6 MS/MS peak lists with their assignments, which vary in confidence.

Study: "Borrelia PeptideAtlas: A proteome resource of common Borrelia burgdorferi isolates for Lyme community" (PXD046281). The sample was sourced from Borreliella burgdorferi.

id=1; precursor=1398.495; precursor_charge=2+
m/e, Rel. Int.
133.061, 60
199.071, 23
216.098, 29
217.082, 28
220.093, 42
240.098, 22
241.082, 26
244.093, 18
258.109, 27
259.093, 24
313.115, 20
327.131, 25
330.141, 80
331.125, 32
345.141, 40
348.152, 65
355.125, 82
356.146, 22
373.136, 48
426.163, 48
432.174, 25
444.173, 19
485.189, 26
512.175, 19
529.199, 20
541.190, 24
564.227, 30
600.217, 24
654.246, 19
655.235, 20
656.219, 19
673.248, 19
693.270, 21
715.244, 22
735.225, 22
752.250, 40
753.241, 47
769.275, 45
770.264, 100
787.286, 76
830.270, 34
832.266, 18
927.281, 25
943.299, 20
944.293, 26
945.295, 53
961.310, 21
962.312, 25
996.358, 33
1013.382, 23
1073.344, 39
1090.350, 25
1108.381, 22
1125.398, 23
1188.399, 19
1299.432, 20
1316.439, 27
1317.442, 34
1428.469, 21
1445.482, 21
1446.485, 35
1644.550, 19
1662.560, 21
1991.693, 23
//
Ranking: unidentified
Neutral mass: 2794.975 Da

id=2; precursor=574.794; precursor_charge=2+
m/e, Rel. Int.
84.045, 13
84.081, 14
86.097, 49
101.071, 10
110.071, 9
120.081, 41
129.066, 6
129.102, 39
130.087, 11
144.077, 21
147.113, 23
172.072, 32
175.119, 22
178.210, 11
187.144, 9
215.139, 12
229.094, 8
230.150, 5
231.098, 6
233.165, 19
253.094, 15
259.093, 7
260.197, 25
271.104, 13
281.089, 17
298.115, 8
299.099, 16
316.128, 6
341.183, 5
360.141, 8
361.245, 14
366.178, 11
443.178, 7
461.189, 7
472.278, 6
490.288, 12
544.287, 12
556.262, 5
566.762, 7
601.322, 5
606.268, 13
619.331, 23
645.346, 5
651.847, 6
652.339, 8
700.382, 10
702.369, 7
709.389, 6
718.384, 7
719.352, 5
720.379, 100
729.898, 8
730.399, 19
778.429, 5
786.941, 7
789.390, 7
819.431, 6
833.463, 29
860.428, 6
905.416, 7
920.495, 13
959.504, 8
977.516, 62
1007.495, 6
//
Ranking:
* (ac)-QGSITEETLK as its M+1 isotope (confidence 60%)
* (ac)-Q(deam)GSITEETLK (confidence 35%)
Neutral mass: 1147.573 Da (M+1 peak)
Peak assignments, taking the likeliest candidate: 84.045 Imm-E-18 | 84.081 Imm-K-17 | 86.097 Imm-L/I | 101.071 Imm-Q | 129.102 y(1)-18 | 130.087 y(1)-17 | 147.113 y(1) | 187.144 internal-IT-28 | 215.139 internal-IT | 231.098 internal-TE | 259.093 internal-EE | 260.197 y(2) | 360.141 internal-TEE | 361.245 y(3) | 461.189 internal-TEET | 472.278 y(4)-18 | 490.288 y(4) | 601.322 y(5)-18 | 619.331 y(5) | 702.369 y(6)-18 | 720.379 y(6) | 833.463 y(7) | 920.495 y(8) | 959.504 y(9)-18 | 977.516 y(9)

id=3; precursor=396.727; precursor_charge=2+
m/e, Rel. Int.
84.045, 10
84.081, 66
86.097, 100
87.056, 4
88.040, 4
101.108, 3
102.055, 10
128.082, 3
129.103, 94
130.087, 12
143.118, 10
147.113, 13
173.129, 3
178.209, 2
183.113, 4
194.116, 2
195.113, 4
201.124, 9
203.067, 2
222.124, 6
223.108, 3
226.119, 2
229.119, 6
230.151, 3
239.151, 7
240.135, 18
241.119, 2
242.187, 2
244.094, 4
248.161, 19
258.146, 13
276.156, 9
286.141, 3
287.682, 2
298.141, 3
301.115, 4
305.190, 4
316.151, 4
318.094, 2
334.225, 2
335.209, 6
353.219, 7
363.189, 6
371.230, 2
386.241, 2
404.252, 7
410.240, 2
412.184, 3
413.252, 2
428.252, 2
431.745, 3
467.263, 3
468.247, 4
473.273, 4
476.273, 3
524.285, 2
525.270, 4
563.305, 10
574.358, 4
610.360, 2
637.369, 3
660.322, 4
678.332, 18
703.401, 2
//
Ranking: no confident match
Neutral mass: 791.439 Da

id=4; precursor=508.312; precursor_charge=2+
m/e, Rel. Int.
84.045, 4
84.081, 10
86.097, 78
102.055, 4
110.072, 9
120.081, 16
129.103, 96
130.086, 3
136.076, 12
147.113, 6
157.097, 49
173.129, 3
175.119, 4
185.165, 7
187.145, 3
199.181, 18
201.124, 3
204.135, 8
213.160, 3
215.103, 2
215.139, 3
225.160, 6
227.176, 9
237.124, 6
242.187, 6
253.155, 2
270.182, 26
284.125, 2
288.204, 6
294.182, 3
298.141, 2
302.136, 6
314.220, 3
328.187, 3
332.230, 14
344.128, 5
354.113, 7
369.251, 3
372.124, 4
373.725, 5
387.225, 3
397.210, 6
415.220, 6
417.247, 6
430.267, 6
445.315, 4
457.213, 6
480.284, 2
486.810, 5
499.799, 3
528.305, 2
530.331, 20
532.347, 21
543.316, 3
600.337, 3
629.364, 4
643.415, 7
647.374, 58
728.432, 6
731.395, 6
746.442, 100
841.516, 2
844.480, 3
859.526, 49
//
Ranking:
* (ac)-IIVDSLKGK as its M+1 isotope (confidence 90%)
Modifications: acetylation on the N-terminus | Molecular formula: C46H83N11O14 | Share of listed intensity explained: 65% | Neutral mass: 1014.609 Da (M+1 peak) | Residues whose order the peaks leave open: none
Peak assignments: 84.081 Imm-K-17 | 86.097 Imm-L/I | 129.103 y(1)-18 | 130.086 y(1)-17 | 147.113 y(1) | 173.129 internal-SL-28 | 185.165 internal-IV-28 | 201.124 internal-SL | 204.135 y(2) | 213.160 internal-IV | 215.103 internal-VD | 242.187 internal-LK | 284.125 internal-VDS-18 | 302.136 internal-VDS | 314.220 y(3)-18 | 328.187 internal-IVD | 332.230 y(3) | 373.725 y(7)(2+) | 415.220 internal-IVDS | 430.267 y(8)(2+) | 445.315 y(4) | 532.347 y(5) | 629.364 y(6)-18 | 647.374 y(6) | 728.432 y(7)-18 | 746.442 y(7) | 841.516 y(8)-18 | 859.526 y(8)

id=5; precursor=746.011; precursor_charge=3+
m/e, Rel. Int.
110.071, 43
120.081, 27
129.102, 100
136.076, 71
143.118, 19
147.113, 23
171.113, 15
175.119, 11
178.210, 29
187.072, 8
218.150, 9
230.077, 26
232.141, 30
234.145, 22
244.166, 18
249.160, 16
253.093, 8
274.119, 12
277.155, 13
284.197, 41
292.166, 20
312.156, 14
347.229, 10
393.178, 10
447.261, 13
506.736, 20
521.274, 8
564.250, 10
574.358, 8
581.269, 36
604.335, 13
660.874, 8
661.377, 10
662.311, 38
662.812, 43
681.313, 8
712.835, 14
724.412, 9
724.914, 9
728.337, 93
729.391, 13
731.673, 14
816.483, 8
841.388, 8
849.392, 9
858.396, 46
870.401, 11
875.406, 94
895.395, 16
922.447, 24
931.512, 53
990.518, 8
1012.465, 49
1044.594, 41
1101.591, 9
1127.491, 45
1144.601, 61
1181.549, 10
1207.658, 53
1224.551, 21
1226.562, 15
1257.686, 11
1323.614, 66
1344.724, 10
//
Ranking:
* (ac)-GEYKGSFTPVDHFFGYEGR as its M+1 isotope (confidence 99%)
Modifications: acetylation on the N-terminus | Molecular formula: C104H139N25O31 | Share of listed intensity explained: 52% | Neutral mass: 2235.011 Da (M+1 peak) | Residues whose order the peaks leave open: G1-Y3, G5-F7, G15-E17
Peak assignments: 110.071 Imm-H | 120.081 Imm-F | 136.076 Imm-Y | 175.119 y(1) | 187.072 internal-EG | 232.141 y(2) | 253.093 internal-DH | 292.166 internal-YK | 312.156 internal-PVD | 393.178 internal-GSFT | 506.736 y(8)(2+) | 564.250 y(9)(2+) | 581.269 y(5) | 662.311 y(11)(2+) | 662.812 y(11)(2+) M+1 | 712.835 y(12)(2+) | 728.337 y(6) | 849.392 y(15)-18(2+) | 858.396 y(15)(2+) | 875.406 y(7) | 922.447 y(16)(2+) | 1012.465 y(8) | 1127.491 y(9) | 1226.562 y(10) | 1323.614 y(11)

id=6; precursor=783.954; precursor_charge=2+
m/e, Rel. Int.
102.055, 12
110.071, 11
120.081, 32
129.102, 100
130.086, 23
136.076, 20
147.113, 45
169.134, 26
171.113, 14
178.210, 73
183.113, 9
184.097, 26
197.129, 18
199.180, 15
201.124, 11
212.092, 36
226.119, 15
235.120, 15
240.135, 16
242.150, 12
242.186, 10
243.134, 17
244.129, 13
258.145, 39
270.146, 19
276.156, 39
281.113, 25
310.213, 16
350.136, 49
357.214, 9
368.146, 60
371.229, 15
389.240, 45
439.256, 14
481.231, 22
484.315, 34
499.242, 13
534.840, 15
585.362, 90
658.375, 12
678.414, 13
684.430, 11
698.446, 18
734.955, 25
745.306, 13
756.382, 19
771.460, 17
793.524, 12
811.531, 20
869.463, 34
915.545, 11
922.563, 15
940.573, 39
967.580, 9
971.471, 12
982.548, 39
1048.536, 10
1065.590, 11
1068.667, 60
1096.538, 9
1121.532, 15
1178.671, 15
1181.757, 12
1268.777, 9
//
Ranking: no reliable match
Neutral mass: 1565.893 Da